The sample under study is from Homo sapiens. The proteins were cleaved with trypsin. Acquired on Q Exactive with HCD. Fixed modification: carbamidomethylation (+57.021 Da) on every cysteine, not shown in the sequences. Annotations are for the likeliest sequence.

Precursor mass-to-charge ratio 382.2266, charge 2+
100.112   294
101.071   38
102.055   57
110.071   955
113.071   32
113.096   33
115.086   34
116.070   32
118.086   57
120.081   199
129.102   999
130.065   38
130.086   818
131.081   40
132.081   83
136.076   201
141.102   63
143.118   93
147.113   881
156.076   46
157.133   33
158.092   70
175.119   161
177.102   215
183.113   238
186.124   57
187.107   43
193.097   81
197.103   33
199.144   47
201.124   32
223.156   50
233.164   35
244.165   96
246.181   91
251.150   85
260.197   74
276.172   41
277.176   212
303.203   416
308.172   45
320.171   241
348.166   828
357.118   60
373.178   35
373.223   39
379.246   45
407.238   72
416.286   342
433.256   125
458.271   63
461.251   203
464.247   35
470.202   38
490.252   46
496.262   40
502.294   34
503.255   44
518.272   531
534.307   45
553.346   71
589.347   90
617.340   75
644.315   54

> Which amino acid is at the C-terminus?
It is lysine (K).

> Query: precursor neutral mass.
Mass (neutral) 762.439 Da, computed as (m/z − 1.00728) × 2.

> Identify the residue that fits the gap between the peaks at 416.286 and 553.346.
The residue matching the gap of 137.060 is histidine (H), residue mass 137.059.

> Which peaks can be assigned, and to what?
ion	m/z
y1	147.113
y2	246.181
y3	303.203
y4	416.286
y5	553.346
y5++	277.176
b3	348.166
b4	461.251
b5	518.272
b6	617.340
y1-H2O	129.102
y1-NH3	130.086
b2-H2O	193.097
a2	183.113
a3	320.171
a4	433.256
a6	589.347
prec-H2O++	373.223
internal HL-CO	223.156
internal HL	251.150
internal HLG	308.172
internal VHLG	407.238
imm(Q)	101.071
imm(H)	110.071

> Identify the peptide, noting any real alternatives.
(pyro)-QVHLGVK (confidence 0.98)

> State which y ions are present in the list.
y1, y2, y3, y4 and y5.